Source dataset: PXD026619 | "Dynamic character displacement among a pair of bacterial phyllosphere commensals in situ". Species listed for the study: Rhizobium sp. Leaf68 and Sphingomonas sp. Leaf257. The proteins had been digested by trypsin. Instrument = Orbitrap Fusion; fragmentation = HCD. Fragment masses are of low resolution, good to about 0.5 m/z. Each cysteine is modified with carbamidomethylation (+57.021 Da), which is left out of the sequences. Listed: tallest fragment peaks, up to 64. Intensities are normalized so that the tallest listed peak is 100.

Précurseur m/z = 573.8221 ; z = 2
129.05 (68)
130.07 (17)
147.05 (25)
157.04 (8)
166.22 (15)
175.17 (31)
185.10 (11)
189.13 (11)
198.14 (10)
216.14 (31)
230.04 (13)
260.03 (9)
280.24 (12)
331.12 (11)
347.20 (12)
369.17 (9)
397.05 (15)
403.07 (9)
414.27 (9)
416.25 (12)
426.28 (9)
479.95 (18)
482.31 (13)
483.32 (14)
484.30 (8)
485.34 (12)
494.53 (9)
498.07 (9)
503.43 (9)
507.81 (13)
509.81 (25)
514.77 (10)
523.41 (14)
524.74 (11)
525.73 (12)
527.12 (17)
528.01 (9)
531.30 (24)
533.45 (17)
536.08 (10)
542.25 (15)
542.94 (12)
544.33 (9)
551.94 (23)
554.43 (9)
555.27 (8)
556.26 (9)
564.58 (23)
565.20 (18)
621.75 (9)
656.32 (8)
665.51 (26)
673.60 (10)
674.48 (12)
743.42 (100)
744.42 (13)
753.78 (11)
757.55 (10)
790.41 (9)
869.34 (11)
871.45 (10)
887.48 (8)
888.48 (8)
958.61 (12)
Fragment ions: y1-H2O+ at 129.05; y1+ at 147.05; b2+ at 189.13; y2+ at 260.03; y3+ at 347.20; y9++ at 479.95; y10++ at 523.41; y5+ at 531.30; y7+ at 743.42; y7+ 13C at 744.42; b9-H2O+ at 869.34; y8+ at 871.45; b9+ at 887.48; y9+ at 958.61
Peptide call: TSSKPDLASIK
P(correct): 99%
Chemical formula: C49H87N13O18 | Monoisotopic mass: 1145.6292 Da | Mass error: +0.4 ppm | Cleavages seen: 8 of 10 | Neutral mass: 1145.630 Da | Order not shown by the fragments: P5-D6, L7-A8